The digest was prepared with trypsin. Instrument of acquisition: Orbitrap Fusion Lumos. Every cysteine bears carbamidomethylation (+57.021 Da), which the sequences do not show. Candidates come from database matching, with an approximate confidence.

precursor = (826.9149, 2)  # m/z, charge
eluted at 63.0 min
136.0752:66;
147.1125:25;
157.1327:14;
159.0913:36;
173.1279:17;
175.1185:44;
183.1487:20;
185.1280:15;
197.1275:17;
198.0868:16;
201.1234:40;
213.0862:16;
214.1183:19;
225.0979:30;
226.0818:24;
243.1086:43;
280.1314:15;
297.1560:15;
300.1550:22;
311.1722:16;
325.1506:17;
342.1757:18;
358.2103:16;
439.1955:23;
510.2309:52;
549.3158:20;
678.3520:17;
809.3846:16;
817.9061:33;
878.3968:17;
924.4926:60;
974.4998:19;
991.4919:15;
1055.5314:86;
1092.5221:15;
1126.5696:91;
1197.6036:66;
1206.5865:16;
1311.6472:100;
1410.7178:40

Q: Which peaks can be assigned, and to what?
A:
175.1185	y1
214.1183	int(NV)
225.0979	b2-H2O
226.0818	b2-NH3
243.1086	b2
325.1506	b3-NH3
342.1757	b3
439.1955	b4-NH3
510.2309	b5-NH3
549.3158	y4
678.3520	y5
817.9061	p-H2O++
924.4926	y7
1055.5314	y8
1126.5696	y9
1197.6036	y10
1311.6472	y11
1410.7178	y12

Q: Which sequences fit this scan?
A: {"QNVNAAMVFEFLNR": "99%"}

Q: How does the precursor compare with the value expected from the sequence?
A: Against the calculated m/z of 826.9143, the error is +0.7 ppm.

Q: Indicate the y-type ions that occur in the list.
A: y1, y4, y5, y7, y8, y9, y10, y11 and y12.

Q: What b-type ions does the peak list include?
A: b2 and b3.

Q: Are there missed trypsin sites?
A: No missed cleavages.